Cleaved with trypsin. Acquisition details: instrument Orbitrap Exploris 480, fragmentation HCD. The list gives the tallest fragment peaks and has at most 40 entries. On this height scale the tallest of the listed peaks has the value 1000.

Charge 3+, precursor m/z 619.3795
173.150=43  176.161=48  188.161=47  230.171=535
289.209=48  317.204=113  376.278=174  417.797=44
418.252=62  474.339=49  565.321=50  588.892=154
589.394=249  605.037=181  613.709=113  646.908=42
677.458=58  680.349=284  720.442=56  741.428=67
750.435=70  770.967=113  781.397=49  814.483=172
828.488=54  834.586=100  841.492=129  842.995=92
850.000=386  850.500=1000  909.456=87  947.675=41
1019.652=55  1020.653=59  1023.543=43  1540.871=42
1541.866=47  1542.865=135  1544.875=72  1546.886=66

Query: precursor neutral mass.
A neutral mass of 1855.117 Da follows from (m/z − 1.00728) × 3.

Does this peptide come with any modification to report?
Yes, modified as follows: a TMT 6/10/11-plex tag on the N-terminus, a TMT 6/10/11-plex tag on K9 and a TMT 6/10/11-plex tag on K10.

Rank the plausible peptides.
[+229.1629]-STFDTQITK[+229.1629]K[+229.1629]
Certainty: 99%

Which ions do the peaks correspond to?
ion	m/z
intact tag	230.171
a1	289.209
b1	317.204
y1	376.278
y3^2	417.797
b2	418.252
y4^2	474.339
b3	565.321
y6^2	588.892
b4	680.349
b5	781.397
y3	834.586
b6	909.456
y4	947.675